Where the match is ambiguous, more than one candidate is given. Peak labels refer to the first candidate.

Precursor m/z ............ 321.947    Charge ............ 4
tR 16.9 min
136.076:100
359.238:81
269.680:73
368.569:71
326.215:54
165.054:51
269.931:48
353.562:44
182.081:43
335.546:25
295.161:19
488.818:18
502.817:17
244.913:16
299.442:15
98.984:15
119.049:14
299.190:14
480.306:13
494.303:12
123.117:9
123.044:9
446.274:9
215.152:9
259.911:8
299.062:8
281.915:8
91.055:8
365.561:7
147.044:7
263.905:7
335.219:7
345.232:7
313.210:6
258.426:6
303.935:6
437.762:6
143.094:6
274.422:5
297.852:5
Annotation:
182.08 y1
313.21 b2
446.27 b6++
297.85 b6+++
502.82 b7++
335.55 b7+++
368.57 b8+++
437.76 b6-NH3++
494.30 b7-NH3++
136.08 Y immonium
Likeliest peptide: RRFRKFLVY
Estimated confidence: 95%
Mods: none; Formula: C62H97N19O11; Theoretical neutral mass: 1283.7615 Da; Share of listed intensity explained: 33%; Residues whose order the peaks leave open: F3-F6

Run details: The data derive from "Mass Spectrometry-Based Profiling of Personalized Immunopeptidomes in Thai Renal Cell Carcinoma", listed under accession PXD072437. The sample was taken from Homo sapiens. Data were acquired on peptides that had not been treated with a protease. Source instrument: Q Exactive HF.